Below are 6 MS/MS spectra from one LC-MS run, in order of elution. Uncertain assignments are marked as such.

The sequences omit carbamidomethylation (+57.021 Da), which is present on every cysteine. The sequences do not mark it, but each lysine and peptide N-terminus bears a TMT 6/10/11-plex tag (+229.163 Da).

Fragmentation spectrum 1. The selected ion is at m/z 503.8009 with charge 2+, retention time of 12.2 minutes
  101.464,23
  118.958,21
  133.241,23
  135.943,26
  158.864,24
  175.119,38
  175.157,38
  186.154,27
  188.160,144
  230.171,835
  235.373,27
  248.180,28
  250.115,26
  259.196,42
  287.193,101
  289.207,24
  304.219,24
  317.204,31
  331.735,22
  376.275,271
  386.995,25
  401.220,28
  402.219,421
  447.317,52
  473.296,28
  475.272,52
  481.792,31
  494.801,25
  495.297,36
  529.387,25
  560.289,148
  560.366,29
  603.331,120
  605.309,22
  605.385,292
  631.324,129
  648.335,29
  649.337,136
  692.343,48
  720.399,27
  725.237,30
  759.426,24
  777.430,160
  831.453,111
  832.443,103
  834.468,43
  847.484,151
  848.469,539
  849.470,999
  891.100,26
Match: none found
Precursor neutral mass: 1005.587 Da

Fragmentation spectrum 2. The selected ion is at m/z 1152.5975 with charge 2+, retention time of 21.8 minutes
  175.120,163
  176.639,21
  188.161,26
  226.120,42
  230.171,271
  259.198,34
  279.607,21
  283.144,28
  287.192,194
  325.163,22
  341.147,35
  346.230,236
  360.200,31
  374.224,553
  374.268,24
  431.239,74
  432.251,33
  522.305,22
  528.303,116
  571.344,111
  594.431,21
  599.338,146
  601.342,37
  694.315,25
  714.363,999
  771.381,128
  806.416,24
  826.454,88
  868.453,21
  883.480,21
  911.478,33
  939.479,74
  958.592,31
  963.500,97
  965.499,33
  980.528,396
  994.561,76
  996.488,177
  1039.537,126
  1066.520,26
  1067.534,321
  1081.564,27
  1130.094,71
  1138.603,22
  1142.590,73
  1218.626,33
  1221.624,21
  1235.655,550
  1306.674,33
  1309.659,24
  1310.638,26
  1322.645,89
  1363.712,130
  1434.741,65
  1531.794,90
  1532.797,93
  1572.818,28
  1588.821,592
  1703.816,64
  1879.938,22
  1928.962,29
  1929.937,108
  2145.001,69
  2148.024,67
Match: unidentified
Precursor neutral mass: 2303.180 Da

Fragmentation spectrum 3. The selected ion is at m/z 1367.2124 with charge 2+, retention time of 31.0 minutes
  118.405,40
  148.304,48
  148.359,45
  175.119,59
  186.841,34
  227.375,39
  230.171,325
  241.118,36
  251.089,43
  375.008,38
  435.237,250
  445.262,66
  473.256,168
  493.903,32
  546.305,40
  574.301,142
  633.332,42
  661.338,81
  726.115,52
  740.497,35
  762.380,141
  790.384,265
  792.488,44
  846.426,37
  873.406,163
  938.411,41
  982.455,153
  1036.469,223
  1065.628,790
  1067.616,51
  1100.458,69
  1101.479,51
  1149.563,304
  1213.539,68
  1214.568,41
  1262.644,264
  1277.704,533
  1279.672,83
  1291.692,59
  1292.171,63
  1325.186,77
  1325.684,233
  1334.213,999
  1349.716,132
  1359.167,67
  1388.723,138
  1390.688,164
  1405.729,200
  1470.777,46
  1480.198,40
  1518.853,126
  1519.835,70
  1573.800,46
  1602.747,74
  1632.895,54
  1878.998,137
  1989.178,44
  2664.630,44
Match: no reliable match
Precursor neutral mass: 2732.410 Da
Part of the spectrum fits: GGETSEM(+15.99)YLIQPDSSVKPYR, 2+, precursor 1366.20. Ions: y1+ at 175.119, y3+ at 435.237, b3+ at 473.256, b4+ at 574.301, b5+ at 661.338, b6+ at 790.384, y4+ at 792.488, y7+ at 1065.628, y9+ at 1277.704, y11+ at 1518.853

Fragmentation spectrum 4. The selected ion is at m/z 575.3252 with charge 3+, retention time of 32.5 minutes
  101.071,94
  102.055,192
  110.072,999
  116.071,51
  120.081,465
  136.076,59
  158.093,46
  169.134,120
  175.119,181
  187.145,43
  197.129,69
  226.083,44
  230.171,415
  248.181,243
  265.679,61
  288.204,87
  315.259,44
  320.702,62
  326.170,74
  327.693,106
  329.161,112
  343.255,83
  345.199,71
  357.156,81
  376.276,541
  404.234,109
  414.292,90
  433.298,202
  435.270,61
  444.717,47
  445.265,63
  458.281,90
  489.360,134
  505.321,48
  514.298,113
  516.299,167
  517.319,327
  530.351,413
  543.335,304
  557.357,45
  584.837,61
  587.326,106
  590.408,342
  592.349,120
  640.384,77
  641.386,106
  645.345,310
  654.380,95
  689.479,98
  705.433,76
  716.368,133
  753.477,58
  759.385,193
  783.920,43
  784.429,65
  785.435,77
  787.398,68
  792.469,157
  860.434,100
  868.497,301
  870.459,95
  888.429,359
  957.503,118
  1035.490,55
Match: TNAENEFVTIK (prob. 90%)
Mods: only the fixed ones; Calculated monoisotopic mass: 1722.9558 Da; Precursor mass error: -1.2 ppm; Cleavages seen: 9 of 10; Precursor neutral mass: 1722.954 Da; Residues whose order the peaks leave open: T1-N2
Ion assignments: immonium E at 102.055, immonium F at 120.081, cleaved tag at 230.171, y1+ at 376.276, b2+ at 445.265, y2+ at 489.360, b3+ at 516.299, y3+ at 590.408, b4+ at 645.345, y4+ at 689.479, b5+ at 759.385, a6+ at 860.434, b6+ at 888.429, b7+ at 1035.490

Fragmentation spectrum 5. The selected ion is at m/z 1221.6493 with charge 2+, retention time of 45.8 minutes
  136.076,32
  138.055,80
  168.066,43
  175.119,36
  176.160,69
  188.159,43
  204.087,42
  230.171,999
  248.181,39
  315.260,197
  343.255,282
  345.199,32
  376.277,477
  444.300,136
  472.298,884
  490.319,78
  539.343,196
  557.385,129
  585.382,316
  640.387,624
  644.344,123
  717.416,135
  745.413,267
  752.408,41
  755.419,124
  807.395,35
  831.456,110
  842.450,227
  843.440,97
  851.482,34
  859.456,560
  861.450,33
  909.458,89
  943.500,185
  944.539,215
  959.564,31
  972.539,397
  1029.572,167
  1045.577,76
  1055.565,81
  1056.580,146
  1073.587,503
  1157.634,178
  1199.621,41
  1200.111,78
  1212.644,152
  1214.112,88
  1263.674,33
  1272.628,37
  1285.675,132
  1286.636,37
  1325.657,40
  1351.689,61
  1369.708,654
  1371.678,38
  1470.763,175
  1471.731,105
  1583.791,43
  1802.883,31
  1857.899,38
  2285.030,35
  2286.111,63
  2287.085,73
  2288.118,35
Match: LEICNLTPDTLTSDTYK (prob. 99%)
Mods: only the fixed ones; Calculated monoisotopic mass: 2441.2765 Da; Precursor mass error: +3.1 ppm; Cleavages seen: 15 of 16; Protein match: Calpain-2 catalytic subunit (CAPN2, P17655); Precursor neutral mass: 2441.284 Da; Residues whose order the peaks leave open: P8-D9
Ion assignments: immonium Y at 136.076, cleaved tag at 230.171, a1+ at 315.260, b1+ at 343.255, y1+ at 376.277, a2+ at 444.300, b2+ at 472.298, y2+ at 539.343, a3+ at 557.385, b3+ at 585.382, y3+ at 640.387, a4+ at 717.416, b4+ at 745.413, y4+ at 755.419, a5+ at 831.456, y5+ at 842.450, b5+ at 859.456, y6+ at 943.500, b6+ at 972.539, b7-H2O+ at 1055.565, y7+ at 1056.580, b7+ at 1073.587, y8+ at 1157.634, precursor-H2O++ at 1212.644, b9+ at 1285.675, y10-H2O+ at 1351.689, y10+ at 1369.708, y11+ at 1470.763, b14+ at 1802.883, y14+ at 1857.899

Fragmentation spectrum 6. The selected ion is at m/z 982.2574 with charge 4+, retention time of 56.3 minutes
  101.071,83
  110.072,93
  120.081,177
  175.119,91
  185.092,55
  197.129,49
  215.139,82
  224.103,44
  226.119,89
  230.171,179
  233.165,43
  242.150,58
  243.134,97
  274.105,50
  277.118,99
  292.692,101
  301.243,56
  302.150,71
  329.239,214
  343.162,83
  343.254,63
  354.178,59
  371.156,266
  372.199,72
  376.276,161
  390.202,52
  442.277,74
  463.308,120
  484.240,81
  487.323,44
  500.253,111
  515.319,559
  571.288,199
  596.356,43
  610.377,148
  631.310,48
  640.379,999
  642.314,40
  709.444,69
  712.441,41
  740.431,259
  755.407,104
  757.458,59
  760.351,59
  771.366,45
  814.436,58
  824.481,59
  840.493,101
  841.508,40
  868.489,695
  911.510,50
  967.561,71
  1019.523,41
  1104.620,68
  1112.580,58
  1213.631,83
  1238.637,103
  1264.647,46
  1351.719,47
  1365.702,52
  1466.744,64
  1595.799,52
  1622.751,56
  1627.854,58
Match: no reliable match
Precursor neutral mass: 3925.000 Da

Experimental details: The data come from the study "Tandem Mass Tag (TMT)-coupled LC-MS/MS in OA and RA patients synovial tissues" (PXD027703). In terms of species, the sample is from Homo sapiens. Digested with trypsin. Setup: Q Exactive, HCD.